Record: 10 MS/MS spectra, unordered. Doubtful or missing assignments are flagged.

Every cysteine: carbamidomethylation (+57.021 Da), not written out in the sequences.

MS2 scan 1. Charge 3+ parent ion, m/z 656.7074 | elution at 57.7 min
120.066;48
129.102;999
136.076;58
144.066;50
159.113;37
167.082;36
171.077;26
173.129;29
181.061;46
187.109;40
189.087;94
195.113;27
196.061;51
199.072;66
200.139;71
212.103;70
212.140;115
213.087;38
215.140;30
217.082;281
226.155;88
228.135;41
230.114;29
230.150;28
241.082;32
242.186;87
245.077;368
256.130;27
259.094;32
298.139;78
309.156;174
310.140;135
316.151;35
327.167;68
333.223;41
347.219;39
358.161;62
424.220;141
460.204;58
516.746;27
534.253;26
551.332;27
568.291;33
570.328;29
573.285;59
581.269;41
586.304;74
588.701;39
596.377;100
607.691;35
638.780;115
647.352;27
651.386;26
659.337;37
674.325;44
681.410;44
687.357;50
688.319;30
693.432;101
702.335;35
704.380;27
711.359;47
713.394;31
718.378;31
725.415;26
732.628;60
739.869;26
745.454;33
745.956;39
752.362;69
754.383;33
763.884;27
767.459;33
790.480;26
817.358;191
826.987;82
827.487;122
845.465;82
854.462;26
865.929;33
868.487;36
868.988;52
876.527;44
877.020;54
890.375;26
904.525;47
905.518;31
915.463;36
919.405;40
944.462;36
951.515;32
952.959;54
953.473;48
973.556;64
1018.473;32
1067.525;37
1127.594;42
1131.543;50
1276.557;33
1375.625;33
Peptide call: DTVYKFLKKGHRVYIT
How sure: 99%
Elemental formula: C93H146N24O23
Calculated mass: 1967.0993 Da
Bonds covered: 11 of 15
Explained peaks:
y_1: 120.066
imm Y: 136.076
a_2: 189.087
b_2-18: 199.072
y_2-18: 215.140
b_2: 217.082
b_3-18: 298.139
b_3: 316.151
y_9(2+): 551.332
y_5: 651.386
y_11(2+): 681.410
y_12(2+): 745.454
y_12(2+)+i: 745.956
b_6: 754.383
y_13(2+): 826.987
y_13(2+)+i: 827.487
y_7: 845.465
b_14(2+): 868.487
b_14(2+)+i: 868.988
y_14(2+): 876.527
y_8: 973.556

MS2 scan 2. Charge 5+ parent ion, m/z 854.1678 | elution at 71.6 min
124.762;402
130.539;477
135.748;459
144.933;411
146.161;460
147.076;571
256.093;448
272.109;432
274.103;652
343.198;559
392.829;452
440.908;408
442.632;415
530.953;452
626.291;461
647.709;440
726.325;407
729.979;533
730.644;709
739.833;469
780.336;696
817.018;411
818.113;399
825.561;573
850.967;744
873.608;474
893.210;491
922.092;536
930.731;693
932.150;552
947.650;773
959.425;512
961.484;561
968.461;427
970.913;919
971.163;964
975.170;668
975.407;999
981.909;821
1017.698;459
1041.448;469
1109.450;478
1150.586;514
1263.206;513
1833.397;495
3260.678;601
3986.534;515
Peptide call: DSALGKCRTFDYGGCGGNRNN[Deamidated]FPNELYCTHYCHPVQ with an M+1 precursor
How sure: 15%
Not ruled out: DSALGKCRTFDYGGCGGNRN[Deamidated]NFPNELYCTHYCHPVQ with an M+1 precursor 15%; DSALGKCRTFDYGGCGGN[Deamidated]RNNFPNELYCTHYCHPVQ with an M+1 precursor 15%; DSALGKCRTFDYGGCGGNRNNFPN[Deamidated]ELYCTHYCHPVQ with an M+1 precursor 10%; something else 45%
Explained peaks (top candidate):
y_1: 147.076
b_3-18: 256.093
b_3: 274.103
y_3: 343.198
b_11(2+): 626.291
b_22(3+): 817.018
y_8: 1041.448

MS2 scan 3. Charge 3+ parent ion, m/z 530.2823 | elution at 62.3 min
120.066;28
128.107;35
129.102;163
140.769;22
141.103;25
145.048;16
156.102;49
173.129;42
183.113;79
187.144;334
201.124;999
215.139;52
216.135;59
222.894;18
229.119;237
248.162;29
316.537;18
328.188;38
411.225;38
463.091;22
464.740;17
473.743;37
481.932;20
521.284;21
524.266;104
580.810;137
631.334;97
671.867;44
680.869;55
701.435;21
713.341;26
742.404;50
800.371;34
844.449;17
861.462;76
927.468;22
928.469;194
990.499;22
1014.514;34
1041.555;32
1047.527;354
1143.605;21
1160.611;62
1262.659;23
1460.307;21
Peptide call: DIVTIGECRPLSKT
How sure: 99%
Elemental formula: C67H117N19O23S
Calculated mass: 1587.8290 Da
Bonds covered: 9 of 13
Explained peaks:
y_1: 120.066
TI-28 internal: 187.144
a_2: 201.124
TI internal: 215.139
SK internal: 216.135
b_2: 229.119
y_2: 248.162
b_3: 328.188
b_4-18: 411.225
y_9(2+): 524.266
y_10(2+): 580.810
y_11(2+): 631.334
y_12-18(2+): 671.867
y_12(2+): 680.869
y_6: 701.435
y_7: 861.462
y_8: 990.499
y_9: 1047.527
y_10: 1160.611

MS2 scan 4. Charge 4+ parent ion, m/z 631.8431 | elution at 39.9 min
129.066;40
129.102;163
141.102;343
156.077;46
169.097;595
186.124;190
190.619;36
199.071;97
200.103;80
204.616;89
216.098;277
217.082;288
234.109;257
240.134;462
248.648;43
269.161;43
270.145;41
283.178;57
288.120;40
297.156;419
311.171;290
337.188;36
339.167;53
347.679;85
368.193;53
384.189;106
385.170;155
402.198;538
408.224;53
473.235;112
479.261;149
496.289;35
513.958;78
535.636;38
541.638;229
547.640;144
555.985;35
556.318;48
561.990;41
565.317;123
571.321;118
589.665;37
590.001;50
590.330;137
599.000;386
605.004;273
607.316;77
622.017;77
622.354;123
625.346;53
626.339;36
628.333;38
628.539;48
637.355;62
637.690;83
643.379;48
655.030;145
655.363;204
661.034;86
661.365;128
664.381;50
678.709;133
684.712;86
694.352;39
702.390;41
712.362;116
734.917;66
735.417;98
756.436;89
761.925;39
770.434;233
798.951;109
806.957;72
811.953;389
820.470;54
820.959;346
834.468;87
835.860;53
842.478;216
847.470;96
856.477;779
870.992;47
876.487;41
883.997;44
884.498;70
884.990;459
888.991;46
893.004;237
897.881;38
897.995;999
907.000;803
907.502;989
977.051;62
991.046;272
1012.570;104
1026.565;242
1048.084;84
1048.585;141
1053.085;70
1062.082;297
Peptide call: GTLKKDRIREEAAATATPAAAPAQS
How sure: 90%
Elemental formula: C106H182N34O37
Calculated mass: 2523.3405 Da
Bonds covered: 11 of 24
Explained peaks:
PA-28 internal: 141.102
PA internal: 169.097
AQ internal: 200.103
y_2-18: 216.098
y_2-17: 217.082
y_2: 234.109
PAA internal: 240.134
ATP internal: 270.145
y_3-17: 288.120
PAQ internal: 297.156
PAAA internal: 311.171
APAQ internal: 368.193
y_4-18: 384.189
y_4-17: 385.170
y_4: 402.198
PAAAP internal: 408.224
y_5: 473.235
PAAAPA internal: 479.261
b_14(3+): 513.958
b_15(3+): 547.640
b_16(3+): 571.321
b_17(3+): 605.004
b_18(3+): 637.355
b_18(3+)+i: 637.690
b_6: 643.379
b_11-17(2+): 655.363
b_19(3+): 661.034
b_19(3+)+i: 661.365
b_20(3+): 684.712
y_8-18: 694.352
y_8: 712.362
b_13(2+): 734.917
b_13(2+)+i: 735.417
b_14-17(2+): 761.925
b_14(2+): 770.434
b_15-18(2+): 811.953
b_15(2+): 820.959
b_16-18(2+): 847.470
b_16(2+): 856.477
b_17-18(2+): 897.995
b_17(2+): 907.000
b_17(2+)+i: 907.502
b_19(2+): 991.046
b_20(2+): 1026.565
b_21-18(2+): 1053.085
b_21(2+): 1062.082

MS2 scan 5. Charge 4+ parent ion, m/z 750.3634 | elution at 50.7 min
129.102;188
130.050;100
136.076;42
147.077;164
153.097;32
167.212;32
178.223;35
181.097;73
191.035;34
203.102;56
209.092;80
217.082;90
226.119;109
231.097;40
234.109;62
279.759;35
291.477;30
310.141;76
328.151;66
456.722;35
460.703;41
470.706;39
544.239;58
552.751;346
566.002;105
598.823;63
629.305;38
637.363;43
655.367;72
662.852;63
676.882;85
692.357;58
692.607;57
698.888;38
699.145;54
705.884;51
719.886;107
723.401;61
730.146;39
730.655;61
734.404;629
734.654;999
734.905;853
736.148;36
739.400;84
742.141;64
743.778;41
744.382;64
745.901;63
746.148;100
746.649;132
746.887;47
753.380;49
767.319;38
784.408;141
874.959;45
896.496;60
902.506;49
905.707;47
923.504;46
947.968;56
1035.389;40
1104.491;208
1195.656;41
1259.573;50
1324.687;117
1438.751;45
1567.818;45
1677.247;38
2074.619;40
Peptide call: DKPISQSLRGNIEEPTEPGDNKSGQSSQ
How sure: 90%
Elemental formula: C122H200N38O50
Calculated mass: 2997.4275 Da
Bonds covered: 7 of 27
Explained peaks:
y_1-17: 130.050
y_1: 147.077
y_2-17: 217.082
b_2-18: 226.119
y_2: 234.109
EPT-18 internal: 310.141
EPT internal: 328.151
y_11-17(2+): 544.239
y_11(2+): 552.751
b_11(2+): 598.823
b_12(2+): 655.367
b_13(2+): 719.886
b_14(2+): 784.408
y_11: 1104.491
b_14: 1567.818

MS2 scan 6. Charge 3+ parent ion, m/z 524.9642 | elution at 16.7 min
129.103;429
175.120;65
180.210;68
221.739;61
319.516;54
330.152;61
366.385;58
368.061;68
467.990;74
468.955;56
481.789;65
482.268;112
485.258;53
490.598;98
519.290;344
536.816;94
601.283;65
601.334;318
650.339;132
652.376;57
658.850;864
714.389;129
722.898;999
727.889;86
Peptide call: KKDELERVAKSNR
How sure: 90%
Elemental formula: C65H117N23O22
Calculated mass: 1571.8744 Da
Bonds covered: 5 of 12
Explained peaks:
b_2(2+): 129.103
y_1: 175.120
y_12(3+): 482.268
precursor-17(3+): 519.290
y_9(2+): 536.816
y_10(2+): 601.334
y_11-17(2+): 650.339
y_11(2+): 658.850
y_12-17(2+): 714.389
y_12(2+): 722.898

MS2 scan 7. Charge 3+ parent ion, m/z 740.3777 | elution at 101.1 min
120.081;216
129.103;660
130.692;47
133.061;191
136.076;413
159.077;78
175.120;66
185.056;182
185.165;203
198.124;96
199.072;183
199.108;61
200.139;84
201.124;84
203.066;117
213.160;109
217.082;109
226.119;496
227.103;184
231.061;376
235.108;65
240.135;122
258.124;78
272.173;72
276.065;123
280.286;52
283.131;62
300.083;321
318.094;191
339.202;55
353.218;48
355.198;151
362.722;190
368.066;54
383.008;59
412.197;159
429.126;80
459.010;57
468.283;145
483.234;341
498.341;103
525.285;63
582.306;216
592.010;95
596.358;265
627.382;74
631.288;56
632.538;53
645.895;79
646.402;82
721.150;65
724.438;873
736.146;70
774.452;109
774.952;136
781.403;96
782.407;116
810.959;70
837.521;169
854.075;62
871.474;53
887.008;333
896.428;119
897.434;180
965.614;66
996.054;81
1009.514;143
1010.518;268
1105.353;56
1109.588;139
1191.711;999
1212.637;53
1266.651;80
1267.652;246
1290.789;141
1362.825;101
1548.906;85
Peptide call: DDSEPQWAVPEKLPEIIPR
How sure: 90%
Elemental formula: C100H155N25O32
Calculated mass: 2218.1270 Da
Bonds covered: 13 of 18
Explained peaks:
y_1: 175.120
a_2: 203.066
b_2: 231.061
y_2: 272.173
b_3-18: 300.083
b_3: 318.094
PEK internal: 355.198
y_6(2+): 362.722
PQW internal: 412.197
b_4-18: 429.126
PEKL internal: 468.283
PQWA internal: 483.234
y_4: 498.341
PQWAV internal: 582.306
y_10(2+): 596.358
y_5: 627.382
y_11(2+): 645.895
y_11(2+)+i: 646.402
y_6: 724.438
y_13(2+): 774.452
y_13(2+)+i: 774.952
y_7: 837.521
y_15(2+): 887.008
y_8: 965.614
y_10: 1191.711
y_11: 1290.789

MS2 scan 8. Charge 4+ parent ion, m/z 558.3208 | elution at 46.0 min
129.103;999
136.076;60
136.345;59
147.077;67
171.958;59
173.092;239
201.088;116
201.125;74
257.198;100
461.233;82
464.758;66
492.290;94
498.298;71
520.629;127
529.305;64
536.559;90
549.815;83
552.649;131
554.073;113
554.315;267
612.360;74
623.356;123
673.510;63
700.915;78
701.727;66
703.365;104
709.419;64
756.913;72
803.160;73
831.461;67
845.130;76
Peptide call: KKQLEETKSLTIKLENKEA
How sure: 90%
Elemental formula: C97H172N26O33
Calculated mass: 2229.2580 Da
Bonds covered: 6 of 18
Explained peaks:
b_2(2+): 129.103
y_2-18: 201.088
SL internal: 201.125
b_2: 257.198
y_4: 461.233
y_13(3+): 492.290
precursor-17(4+): 554.073
y_11(2+): 623.356
y_6: 703.365
y_7: 831.461

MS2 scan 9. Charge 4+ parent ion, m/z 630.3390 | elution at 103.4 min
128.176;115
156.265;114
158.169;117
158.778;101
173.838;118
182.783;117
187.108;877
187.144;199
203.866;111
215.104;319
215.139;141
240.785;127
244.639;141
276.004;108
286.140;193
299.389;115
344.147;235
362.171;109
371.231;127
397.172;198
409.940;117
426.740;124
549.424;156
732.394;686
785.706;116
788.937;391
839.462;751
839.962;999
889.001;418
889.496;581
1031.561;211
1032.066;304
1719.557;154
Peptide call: DVELGDIVTIGECRPLSKTIRF
How sure: 90%
Elemental formula: C110H184N30O35S
Calculated mass: 2517.3261 Da
Bonds covered: 7 of 21
Explained peaks:
a_2: 187.108
TI-28 internal: 187.144
b_2: 215.104
TI internal: 215.139
LGD internal: 286.140
b_3: 344.147
VTIG internal: 371.231
y_12(2+): 732.394
y_13(2+): 788.937
y_14(2+): 839.462
y_14(2+)+i: 839.962
y_15(2+): 889.001
y_15(2+)+i: 889.496
y_18(2+): 1031.561
y_18(2+)+i: 1032.066

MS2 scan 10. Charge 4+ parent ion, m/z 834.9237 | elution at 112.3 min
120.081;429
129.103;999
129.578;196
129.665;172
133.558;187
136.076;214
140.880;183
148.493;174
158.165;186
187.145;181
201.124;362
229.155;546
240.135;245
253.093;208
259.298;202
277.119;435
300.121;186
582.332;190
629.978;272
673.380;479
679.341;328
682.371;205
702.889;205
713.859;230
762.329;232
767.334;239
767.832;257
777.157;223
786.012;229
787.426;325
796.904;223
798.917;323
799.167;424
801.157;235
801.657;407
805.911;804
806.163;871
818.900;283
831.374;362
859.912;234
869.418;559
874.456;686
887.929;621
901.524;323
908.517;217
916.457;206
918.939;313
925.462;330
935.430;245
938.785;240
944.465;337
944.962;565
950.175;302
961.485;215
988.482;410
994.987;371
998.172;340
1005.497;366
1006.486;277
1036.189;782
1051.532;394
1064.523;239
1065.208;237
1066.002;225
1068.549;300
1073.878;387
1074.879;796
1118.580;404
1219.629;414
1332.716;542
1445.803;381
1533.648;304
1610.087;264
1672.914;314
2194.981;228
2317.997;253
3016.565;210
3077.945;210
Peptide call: DKRAGECTEEEVEKIITIMSNPRQYKIP with an M+2 precursor
How sure: 65%
Not ruled out: DKRAGECTEEEVEKIITIMSN[Deamidated]PRQYKIP with an M+1 precursor 25%
The 1 Da shift has two readings: isotope or deamidation.
Explained peaks (top candidate):
imm Y: 136.076
y_2: 229.155
b_16(3+): 629.978
b_13(2+): 767.334
b_13(2+)+i: 767.832
b_14(2+): 831.374
b_15(2+): 887.929
y_7: 901.524
b_16(2+): 944.465
b_16(2+)+i: 944.962
b_17(2+): 994.987
b_26(3+): 1036.189
b_18(2+): 1051.532
b_27(3+): 1073.878
b_13: 1533.648

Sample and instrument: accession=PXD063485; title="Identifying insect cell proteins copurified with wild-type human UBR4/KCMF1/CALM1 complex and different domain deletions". Sample from Trichoplusia ni. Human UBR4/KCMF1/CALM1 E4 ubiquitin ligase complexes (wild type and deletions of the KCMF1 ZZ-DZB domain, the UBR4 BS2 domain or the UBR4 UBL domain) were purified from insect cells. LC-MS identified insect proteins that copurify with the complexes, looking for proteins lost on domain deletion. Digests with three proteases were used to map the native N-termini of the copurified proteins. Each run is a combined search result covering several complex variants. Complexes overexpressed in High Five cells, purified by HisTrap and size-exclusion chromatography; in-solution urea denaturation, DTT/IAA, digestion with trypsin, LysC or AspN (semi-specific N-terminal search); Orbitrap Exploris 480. Sample conditions: strain: High Five cells; material: purified recombinant human UBR4/KCMF1/CALM1 complex with copurified insect proteins; extract: HisTrap affinity and size-exclusion purification. Proteolysis was carried out with Asp-N. Instrument used: Orbitrap Exploris 480. Fragmentation used: HCD.